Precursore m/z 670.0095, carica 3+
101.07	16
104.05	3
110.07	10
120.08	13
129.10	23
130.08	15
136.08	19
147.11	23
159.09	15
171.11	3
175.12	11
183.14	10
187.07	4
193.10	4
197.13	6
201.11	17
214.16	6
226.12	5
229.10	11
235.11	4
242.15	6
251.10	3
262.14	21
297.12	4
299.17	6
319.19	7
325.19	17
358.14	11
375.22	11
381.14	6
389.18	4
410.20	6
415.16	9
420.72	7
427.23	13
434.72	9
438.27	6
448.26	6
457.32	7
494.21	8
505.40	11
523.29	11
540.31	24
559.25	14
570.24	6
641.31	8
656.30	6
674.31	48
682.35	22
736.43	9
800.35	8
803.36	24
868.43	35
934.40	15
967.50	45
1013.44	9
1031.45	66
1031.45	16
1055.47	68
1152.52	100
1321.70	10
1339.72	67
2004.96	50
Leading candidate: QAVQIPVQIPMEPSDAER
Chance of being right: 0.99
Other possibilities: none close
Formula: C86H142N24O29S; Calculated monoisotopic mass: 2007.0095 Da; Share of listed intensity explained: 30%; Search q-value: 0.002; Stretches of unproven order: Q1-V3, P6-V7, Q8-I9, P13-E17
Fragment assignments: [(101.07, "a1+"), (104.05, "imm. M"), (175.12, "y1+"), (299.17, "b3+"), (325.19, "int. PVQ"), (358.14, "int. PME"), (410.20, "b4-NH3+"), (427.23, "b4+"), (438.27, "int. VQIP"), (523.29, "b5-NH3+"), (540.31, "b5+"), (559.25, "y5-H2O+"), (656.30, "y6-H2O+"), (674.31, "y6+"), (736.43, "b7+"), (803.36, "y7+"), (934.40, "y8+"), (1013.44, "y9-H2O+"), (1031.45, "y9+")]

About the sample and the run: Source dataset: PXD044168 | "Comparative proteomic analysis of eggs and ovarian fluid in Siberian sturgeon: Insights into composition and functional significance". The sample was prepared from Acipenser baerii. Cleaved with trypsin. The spectra were recorded on Orbitrap Exploris 480.